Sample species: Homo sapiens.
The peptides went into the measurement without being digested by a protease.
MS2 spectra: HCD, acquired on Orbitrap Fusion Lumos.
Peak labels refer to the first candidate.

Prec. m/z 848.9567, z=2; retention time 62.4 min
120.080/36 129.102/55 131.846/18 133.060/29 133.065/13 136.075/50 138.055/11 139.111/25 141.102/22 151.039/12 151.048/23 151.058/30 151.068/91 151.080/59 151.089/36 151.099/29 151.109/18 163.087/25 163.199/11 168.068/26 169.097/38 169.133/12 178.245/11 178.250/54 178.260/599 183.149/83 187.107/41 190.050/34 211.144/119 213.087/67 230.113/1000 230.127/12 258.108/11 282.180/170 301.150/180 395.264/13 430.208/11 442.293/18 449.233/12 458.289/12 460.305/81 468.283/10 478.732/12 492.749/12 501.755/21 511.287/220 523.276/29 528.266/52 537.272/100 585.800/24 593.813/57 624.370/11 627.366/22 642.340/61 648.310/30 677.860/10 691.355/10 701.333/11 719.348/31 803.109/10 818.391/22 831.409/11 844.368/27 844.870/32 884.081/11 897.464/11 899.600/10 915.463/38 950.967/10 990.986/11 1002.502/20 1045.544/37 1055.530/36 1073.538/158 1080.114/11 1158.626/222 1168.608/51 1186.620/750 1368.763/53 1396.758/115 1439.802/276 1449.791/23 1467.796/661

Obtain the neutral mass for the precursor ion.
It comes to 1695.899 Da, via (m/z − 1.00728) × 2.

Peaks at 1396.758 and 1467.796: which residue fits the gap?
The gap equals 71.038 and corresponds to alanine (A), which has a residue mass of 71.037.

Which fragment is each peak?
230.113 = y2, 1186.620 = b11, 1467.796 = b14, 1439.802 = y14, 1158.626 = a11, 511.287 = y5, 301.150 = y3, 282.180 = int(ALP), 1073.538 = b10, 211.144 = int(LP), 1396.758 = b13, 537.272 = b10²⁺, 183.149 = int(LP-CO), 213.087 = y2-NH3, 642.340 = b12²⁺, 593.813 = b11²⁺, 1368.763 = a13, 528.266 = b10-H2O²⁺, 1168.608 = b11-H2O, 187.107 = int(VS), 169.097 = int(AP), 915.463 = b8, 1045.544 = a10, 120.080 = imm F, 1055.530 = b10-H2O, 719.348 = b6, 648.310 = b5, 133.060 = y1, 1449.791 = b14-H2O, 141.102 = int(AP-CO), 501.755 = b9²⁺, 1002.502 = b9, 395.264 = int(ALPL), 449.233 = b8-H2O²⁺, 492.749 = b9-H2O²⁺, 701.333 = b6-H2O, 624.370 = y6, 897.464 = b8-H2O, 258.108 = b2, 691.355 = a6, 468.283 = int(PVSAL)

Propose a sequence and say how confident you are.
EQFSRAPVSALPLAPN - very high, 99%